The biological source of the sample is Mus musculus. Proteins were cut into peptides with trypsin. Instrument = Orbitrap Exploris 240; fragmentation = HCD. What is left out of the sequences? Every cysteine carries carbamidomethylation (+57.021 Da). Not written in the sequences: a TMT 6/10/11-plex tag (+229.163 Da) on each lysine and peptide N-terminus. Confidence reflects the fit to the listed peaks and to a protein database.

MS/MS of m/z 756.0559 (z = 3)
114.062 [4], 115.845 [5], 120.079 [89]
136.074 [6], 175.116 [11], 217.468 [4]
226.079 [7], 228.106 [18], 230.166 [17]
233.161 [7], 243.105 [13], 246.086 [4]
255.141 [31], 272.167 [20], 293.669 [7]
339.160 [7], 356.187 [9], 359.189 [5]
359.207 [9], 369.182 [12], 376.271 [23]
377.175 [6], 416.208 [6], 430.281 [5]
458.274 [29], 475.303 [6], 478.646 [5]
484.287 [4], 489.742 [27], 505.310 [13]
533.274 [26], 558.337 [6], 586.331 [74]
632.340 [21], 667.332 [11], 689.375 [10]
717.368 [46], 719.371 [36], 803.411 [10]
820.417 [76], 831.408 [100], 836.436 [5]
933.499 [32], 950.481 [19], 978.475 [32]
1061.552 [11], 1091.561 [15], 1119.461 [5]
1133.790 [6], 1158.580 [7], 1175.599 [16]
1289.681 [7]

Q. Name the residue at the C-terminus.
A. R = arginine.

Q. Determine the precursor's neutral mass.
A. It is 2265.146 Da, since (m/z − 1.00728) × 3 gives that value.

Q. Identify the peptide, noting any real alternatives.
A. EVQMNFLNQLTSVFNPR
ID confidence: 99%

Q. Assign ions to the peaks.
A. y(1) (175.12), y(2) (272.17), y(4) (533.27), y(5) (632.34), y(6) (719.37), y(7) (820.42), y(8) (933.50), y(9) (1061.55), y(10) (1175.60), b(1) (359.21), b(2) (458.27), b(3) (586.33), b(4) (717.37), b(5) (831.41), b(6) (978.48), b(7) (1091.56), y(2)-NH3 (255.14), y(3)-NH3 (369.18), y(10)-NH3 (1158.58), a(2) (430.28), a(3) (558.34), a(4) (689.38), a(5) (803.41), a(6) (950.48), int(NQ) (243.11), int(MN) (246.09), int(LNQ) (356.19), immonium F (120.08), tag ion (230.17)

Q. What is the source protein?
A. E3 ubiquitin-protein ligase UBR4 (Ubr4, A2AN08), residues 188 to 204.

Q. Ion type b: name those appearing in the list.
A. b1, b2, b3, b4, b5, b6 and b7.